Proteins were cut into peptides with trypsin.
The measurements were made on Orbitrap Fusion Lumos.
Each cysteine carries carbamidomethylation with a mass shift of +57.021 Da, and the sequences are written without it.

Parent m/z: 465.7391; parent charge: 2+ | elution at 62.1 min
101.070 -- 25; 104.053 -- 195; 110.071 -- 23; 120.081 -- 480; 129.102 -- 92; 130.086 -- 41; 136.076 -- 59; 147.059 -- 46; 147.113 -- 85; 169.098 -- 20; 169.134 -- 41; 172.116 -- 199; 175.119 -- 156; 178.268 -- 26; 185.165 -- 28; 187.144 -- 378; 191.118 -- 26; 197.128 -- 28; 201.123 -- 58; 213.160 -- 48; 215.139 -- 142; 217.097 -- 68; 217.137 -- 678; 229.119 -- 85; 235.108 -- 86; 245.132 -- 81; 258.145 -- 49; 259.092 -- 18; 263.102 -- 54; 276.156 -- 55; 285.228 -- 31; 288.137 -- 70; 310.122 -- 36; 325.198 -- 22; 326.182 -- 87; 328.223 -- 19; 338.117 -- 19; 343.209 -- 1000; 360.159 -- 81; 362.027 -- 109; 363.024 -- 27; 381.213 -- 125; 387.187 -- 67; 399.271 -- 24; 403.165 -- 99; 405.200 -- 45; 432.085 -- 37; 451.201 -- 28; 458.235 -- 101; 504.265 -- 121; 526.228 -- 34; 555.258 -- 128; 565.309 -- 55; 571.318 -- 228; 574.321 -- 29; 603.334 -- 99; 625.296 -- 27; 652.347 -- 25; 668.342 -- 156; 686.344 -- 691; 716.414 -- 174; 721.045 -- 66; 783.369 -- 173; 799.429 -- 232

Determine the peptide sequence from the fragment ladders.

From precursor m/z 465.7391 and charge 2+, the neutral mass comes to 929.464 Da.

y series | from C-terminus | start H2O + H+ (19.018):
y1 175.119: +156.101 = R
y3 343.209: +168.090 = tentatively A + P, order unknown
y4 458.235: +115.026 = D
y5 571.318: +113.083 = L/I
y6 686.344: +115.026 = D
y7 799.429: +113.085 = L/I
Final y -> MH+: 131.04 = M

b series, N-terminal end first, starting from the mass of a proton (1.007):
b2 245.132: +244.125 = tentatively F + P, or L/I + M, order unknown
b3 360.159: +115.027 = D

Putting the steps together: MLDLD(168.090 Da)R. This is not a full sequence. Leu and Ile weigh the same, so both are written L.

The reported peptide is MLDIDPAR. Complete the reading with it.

168.090 = PA (calculated 168.090)
Its calculated mass is 929.464 Da, and the precursor gives 929.464.

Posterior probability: 0.99
Fragment matches: 104.05 -> imm(M), 169.10 -> int. PA, 175.12 -> y1, 201.12 -> int. LD-28, 217.14 -> a2, 229.12 -> int. LD, 245.13 -> b2, 325.20 -> y3-18, 326.18 -> y3-17, 343.21 -> y3, 360.16 -> b3, 458.24 -> y4, 571.32 -> y5, 668.34 -> y6-18, 686.34 -> y6, 799.43 -> y7
Looks chimeric with: TLLVVEEK (2+), giving 147.11 -> y1, 215.14 -> b2, 276.16 -> y2, 328.22 -> b3, 405.20 -> y3, 504.27 -> y4, 603.33 -> y5, 716.41 -> y6